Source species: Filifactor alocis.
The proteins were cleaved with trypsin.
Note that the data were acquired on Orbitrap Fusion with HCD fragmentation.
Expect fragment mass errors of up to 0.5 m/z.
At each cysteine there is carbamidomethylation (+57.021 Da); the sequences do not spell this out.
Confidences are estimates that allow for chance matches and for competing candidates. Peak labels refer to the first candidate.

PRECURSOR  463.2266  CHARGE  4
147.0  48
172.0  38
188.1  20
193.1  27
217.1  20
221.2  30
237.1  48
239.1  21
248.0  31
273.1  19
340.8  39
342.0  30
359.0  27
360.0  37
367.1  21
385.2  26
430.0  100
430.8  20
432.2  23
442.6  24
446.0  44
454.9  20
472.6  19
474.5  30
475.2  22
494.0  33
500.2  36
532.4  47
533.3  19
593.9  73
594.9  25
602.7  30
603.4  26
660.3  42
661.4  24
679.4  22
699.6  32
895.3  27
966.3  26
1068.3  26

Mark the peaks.
y1 +K (147.0), y2 +T (248.0), y3 +H (385.2), y5 +FF (679.4), y7 +SE (895.3), y8 +A (966.3), y10++ +HT (602.7), b8++ (442.6), b12++ (660.3), y3-H2O (367.1), y3++ or a2 (193.1), y8-NH3++ or y8-H2O++ (475.2)

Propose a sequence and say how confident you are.
* YGNTPLHTASEFFHTK, probability 99%

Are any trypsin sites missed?
It has none.